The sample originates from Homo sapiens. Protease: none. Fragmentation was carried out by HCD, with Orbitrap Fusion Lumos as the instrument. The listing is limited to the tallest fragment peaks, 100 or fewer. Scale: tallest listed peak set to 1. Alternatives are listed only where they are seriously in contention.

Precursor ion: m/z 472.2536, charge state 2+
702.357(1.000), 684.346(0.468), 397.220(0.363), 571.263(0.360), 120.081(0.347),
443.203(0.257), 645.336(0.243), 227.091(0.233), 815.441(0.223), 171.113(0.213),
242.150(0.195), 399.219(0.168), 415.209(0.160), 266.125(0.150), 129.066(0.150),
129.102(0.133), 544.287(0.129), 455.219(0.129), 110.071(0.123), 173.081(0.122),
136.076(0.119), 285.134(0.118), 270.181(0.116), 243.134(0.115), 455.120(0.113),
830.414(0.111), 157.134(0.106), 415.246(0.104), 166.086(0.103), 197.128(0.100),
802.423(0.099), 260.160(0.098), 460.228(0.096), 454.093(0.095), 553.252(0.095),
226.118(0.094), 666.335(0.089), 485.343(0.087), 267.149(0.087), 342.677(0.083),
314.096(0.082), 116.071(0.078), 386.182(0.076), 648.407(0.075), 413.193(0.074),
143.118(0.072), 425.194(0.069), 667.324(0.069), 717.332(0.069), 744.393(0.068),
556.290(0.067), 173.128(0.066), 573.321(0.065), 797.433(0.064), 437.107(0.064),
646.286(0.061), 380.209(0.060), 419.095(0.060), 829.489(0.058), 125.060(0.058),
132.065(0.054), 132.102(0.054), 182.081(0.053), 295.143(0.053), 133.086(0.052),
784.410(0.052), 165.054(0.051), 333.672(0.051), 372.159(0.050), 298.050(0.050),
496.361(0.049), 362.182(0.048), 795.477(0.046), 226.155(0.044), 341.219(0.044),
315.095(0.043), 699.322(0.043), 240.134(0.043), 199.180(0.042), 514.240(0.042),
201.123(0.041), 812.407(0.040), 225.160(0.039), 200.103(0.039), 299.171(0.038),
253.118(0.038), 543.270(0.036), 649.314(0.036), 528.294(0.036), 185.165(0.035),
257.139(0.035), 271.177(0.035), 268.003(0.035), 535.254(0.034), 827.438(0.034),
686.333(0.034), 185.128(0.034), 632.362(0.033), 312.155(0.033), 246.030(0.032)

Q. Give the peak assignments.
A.
132.102 y1 +L
260.160 y2 +Q
397.220 y3 +H
544.287 y4 +F
645.336 y5 +T
702.357 y6 +G
815.441 y7 +L
129.066 b2 +GA
242.150 b3 +L
299.171 b4 +G
684.346 b7 +TFH
342.677 b7++
812.407 b8 +Q
243.134 y2-NH3
797.433 y7-H2O
399.219 y7-H2O++
666.335 b7-H2O
333.672 b7-H2O++
271.177 a4
784.410 a8
386.182 internal TFH
413.193 internal FHQ
443.203 internal GTFH
514.240 internal TFHQ
110.071 H immonium
120.081 F immonium

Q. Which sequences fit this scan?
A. GALGTFHQL
Certainty: 99%

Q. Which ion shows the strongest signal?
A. m/z: 702.357 | Ion: y6 | Description: the last 6 residues (GTFHQL), charge 1+

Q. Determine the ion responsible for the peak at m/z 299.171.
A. m/z 299.171 is labelled b4, which refers to the first 4 residues (GALG), charge 1+.

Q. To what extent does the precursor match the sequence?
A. Referenced to the computed m/z of 472.2534, the error is +0.4 ppm.